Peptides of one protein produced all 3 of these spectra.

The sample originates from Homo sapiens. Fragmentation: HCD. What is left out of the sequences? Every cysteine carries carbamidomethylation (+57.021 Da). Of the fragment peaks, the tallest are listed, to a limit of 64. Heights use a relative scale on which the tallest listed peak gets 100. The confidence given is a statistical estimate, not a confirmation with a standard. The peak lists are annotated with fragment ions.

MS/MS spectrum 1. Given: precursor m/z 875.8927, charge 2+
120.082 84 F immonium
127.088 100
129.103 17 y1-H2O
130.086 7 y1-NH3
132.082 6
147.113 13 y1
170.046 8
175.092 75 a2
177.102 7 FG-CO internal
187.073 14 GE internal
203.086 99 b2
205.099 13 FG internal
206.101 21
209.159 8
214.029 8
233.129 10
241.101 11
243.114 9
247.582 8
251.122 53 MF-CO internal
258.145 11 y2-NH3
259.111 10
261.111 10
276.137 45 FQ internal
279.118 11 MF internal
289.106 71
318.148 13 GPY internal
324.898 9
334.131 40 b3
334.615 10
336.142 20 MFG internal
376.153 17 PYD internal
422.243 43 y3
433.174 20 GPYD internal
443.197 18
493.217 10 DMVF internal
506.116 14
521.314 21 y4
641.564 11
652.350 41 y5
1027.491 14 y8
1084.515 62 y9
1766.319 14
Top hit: AMMFGEGPYDMVFQK [secure, 99%]

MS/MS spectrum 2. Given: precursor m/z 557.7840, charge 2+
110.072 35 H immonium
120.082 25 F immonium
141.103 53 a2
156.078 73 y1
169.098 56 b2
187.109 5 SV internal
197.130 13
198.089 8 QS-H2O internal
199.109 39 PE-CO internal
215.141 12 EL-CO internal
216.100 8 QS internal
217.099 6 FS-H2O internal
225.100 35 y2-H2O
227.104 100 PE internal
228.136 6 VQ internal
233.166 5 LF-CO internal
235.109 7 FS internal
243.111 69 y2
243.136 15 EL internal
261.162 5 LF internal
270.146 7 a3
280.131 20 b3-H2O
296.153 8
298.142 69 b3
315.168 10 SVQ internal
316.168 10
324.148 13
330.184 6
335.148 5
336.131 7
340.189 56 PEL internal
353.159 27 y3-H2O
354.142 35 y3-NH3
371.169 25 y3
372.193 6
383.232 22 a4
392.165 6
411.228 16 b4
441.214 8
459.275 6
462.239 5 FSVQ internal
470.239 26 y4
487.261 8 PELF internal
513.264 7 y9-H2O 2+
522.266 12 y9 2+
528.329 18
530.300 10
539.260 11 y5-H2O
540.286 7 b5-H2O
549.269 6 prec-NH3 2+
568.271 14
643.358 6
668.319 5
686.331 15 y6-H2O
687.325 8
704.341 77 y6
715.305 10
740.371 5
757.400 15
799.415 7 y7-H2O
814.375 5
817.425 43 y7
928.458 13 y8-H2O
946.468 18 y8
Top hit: APELFSVQSH [secure, 99%]

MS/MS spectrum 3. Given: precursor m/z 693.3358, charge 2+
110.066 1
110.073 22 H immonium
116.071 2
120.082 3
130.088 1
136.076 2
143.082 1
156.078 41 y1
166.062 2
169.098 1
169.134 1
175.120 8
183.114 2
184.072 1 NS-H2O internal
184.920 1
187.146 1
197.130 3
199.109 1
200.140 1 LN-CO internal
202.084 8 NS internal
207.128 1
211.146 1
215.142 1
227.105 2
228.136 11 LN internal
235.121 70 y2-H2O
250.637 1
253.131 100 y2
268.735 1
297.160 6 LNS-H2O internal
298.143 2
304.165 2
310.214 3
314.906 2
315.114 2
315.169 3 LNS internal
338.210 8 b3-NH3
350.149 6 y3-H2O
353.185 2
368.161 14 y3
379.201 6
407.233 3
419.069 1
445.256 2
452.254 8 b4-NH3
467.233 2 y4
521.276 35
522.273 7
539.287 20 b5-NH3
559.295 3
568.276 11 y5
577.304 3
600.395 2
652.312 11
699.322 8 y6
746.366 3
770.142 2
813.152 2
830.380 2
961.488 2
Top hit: QLLNSMMTVDPH [secure, 99%]

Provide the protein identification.
Serine/threonine-protein kinase 16 (STK16, O75716).

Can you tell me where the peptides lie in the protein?
APELFSVQSH (200-209), AMMFGEGPYDMVFQK (227-241), QLLNSMMTVDPH (267-278).

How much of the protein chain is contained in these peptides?
12%, that is 37 of 305 residues.